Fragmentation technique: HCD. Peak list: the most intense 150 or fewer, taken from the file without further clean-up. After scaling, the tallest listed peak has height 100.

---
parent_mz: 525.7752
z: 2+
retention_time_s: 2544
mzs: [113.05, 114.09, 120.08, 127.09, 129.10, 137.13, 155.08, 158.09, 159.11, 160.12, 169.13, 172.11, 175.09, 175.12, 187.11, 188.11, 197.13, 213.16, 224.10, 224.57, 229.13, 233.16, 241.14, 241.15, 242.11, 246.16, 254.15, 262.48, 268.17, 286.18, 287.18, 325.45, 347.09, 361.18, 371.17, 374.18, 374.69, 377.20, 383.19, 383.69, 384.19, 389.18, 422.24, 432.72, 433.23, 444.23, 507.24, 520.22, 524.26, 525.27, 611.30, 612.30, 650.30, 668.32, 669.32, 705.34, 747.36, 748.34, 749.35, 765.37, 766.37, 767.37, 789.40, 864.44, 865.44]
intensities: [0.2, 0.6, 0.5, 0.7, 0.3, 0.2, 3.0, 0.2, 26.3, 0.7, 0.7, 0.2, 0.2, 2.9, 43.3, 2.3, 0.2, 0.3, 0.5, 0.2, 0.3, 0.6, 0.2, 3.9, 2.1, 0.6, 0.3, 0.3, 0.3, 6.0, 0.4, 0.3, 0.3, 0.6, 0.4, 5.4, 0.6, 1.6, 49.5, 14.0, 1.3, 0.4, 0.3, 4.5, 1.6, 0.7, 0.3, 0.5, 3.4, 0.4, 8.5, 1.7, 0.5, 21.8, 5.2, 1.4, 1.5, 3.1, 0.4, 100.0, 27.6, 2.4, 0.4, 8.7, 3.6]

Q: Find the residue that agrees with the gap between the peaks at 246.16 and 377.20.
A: That is a gap of 131.04, so it matches methionine (M) (residue mass 131.04).

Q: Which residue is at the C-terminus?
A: Arginine, R.

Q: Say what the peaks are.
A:
120.08 → imm F
127.09 → PG-CO internal
155.08 → PG internal
158.09 → y1-NH3+
159.11 → a2+
160.12 → a2+ isotope
169.13 → VP-CO internal
175.12 → y1+
187.11 → b2+
188.11 → b2+ isotope
197.13 → VP internal
224.10 → PGS-H2O internal
229.13 → y2-NH3+
242.11 → PGS internal
246.16 → y2+
268.17 → b3-H2O+
286.18 → b3+
287.18 → b3+ isotope
374.18 → y7-H2O++
374.69 → y7-H2O++ isotope
377.20 → y3+
383.19 → y7++
383.69 → y7++ isotope
384.19 → y7++ 2nd isotope
389.18 → PGSF internal
422.24 → b5-H2O+
432.72 → y8++
433.23 → y8++ isotope
520.22 → PGSFM internal
611.30 → y5+
612.30 → y5+ isotope
650.30 → y6-H2O+
668.32 → y6+
669.32 → y6+ isotope
747.36 → y7-H2O+
748.34 → y7-NH3+
765.37 → y7+
766.37 → y7+ isotope
767.37 → y7+ 2nd isotope
864.44 → y8+
865.44 → y8+ isotope

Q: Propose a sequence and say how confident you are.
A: SVVPGSFMAR
Chance of being right: 99%

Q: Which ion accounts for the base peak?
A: At m/z 765.37 the ion is y7+, which denotes the last 7 residues (PGSFMAR), charge 1+.